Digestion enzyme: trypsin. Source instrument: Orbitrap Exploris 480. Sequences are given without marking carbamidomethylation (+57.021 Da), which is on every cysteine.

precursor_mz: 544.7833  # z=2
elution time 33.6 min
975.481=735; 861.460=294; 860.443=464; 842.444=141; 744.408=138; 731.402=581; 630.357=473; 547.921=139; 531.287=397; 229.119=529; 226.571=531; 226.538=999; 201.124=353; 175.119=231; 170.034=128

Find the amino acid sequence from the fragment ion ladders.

The neutral mass is 1087.552 Da for the 2+ precursor at m/z 544.7833.

In the y series, reading runs from the C-terminus and begins at water plus a proton (19.018):
y1 175.119: +156.101 = R
y? 531.287: +356.168 = a stretch that the mass alone does not identify
y? 630.357: +99.070 = V
y? 731.402: +101.045 = T
y? 860.443: +129.041 = E
y? 975.481: +115.038 = D
Intact peptide (MH+) less the final y ion: 113.08 = L/I

Partial sequence: LDETV[356.168 Da]R. L = Leu or Ile.

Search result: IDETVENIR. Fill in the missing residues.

356.168 = ENI (calculated 356.170)
The peptide's calculated mass is 1087.551 Da.

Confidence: almost certain, 99%
Fragment assignments: 175.12 is y1, 201.12 is a2, 229.12 is b2, 531.29 is y4, 630.36 is y5, 731.40 is y6, 842.44 is y7-H2O, 860.44 is y7, 975.48 is y8